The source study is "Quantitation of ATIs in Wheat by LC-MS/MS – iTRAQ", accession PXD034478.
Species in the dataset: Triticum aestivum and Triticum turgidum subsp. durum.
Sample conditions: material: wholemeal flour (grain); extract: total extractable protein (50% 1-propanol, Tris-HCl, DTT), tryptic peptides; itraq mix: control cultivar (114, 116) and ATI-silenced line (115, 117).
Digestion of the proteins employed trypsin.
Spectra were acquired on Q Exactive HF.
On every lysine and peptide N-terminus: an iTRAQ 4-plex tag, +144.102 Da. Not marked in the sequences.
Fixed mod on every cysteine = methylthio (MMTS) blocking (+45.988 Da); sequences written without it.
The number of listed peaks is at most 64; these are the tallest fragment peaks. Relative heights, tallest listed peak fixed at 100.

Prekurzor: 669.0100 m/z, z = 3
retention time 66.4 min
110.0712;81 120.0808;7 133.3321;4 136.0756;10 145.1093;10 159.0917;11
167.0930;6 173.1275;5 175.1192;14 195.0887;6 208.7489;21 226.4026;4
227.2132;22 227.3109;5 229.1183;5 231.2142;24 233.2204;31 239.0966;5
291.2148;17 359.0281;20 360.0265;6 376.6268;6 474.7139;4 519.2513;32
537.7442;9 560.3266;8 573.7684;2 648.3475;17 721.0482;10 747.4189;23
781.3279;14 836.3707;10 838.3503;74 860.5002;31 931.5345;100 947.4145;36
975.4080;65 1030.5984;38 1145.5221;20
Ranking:
- GTTDCLGHVALVTQLMR [very strong, 99%]
Error: +0.3 ppm
Share of listed intensity explained: 71%
Stretches of unproven order: G1-D4, C5-L6, T13-M16
Annotation:
931.5345 y8
110.0712 H immonium
838.3503 b7
975.4080 b8
1030.5984 y9
947.4145 a8
519.2513 b4
860.5002 y7
747.4189 y6
1145.5221 b10
648.3475 y5
781.3279 b6
175.1192 y1
145.1093 whole tag
537.7442 b9^2
195.0887 internal-GH
167.0930 internal-GH-28